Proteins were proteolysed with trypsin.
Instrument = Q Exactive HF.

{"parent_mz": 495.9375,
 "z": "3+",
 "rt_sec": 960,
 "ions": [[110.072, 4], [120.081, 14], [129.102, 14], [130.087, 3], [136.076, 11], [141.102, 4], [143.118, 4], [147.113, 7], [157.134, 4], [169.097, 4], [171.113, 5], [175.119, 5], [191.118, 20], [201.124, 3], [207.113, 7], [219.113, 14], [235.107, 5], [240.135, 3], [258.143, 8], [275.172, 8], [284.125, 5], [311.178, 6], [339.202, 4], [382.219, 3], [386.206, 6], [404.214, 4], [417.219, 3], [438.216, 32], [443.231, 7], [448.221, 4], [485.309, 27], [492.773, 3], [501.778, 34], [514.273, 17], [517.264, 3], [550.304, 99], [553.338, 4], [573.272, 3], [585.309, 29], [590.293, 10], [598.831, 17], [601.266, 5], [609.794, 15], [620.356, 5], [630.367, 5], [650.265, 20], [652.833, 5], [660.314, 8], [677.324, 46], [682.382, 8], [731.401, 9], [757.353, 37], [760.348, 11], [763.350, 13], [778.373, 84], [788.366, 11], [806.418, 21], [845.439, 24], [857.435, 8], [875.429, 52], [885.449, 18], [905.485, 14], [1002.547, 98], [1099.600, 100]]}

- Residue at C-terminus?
  Lysine, written K.

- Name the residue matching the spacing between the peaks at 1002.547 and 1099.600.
  The gap is 97.053, which matches proline (P), residue mass 97.053.

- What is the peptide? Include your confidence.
  AFAPPPVEKVESSK
Reliability: very high, 99%

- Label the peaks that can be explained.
  120.081 (immonium F); 129.102 (y1-18); 130.087 (y1-17); 141.102 (AP-28 internal); 147.113 (y1); 169.097 (AP internal); 191.118 (a2); 219.113 (b2); 240.135 (EK-18 internal); 258.143 (EK internal); 492.773 (y9-18^2); 501.778 (y9^2); 550.304 (y10^2); 553.338 (PVEKV internal); 598.831 (y11^2); 682.382 (PVEKVE internal); 1002.547 (y9); 1099.600 (y10)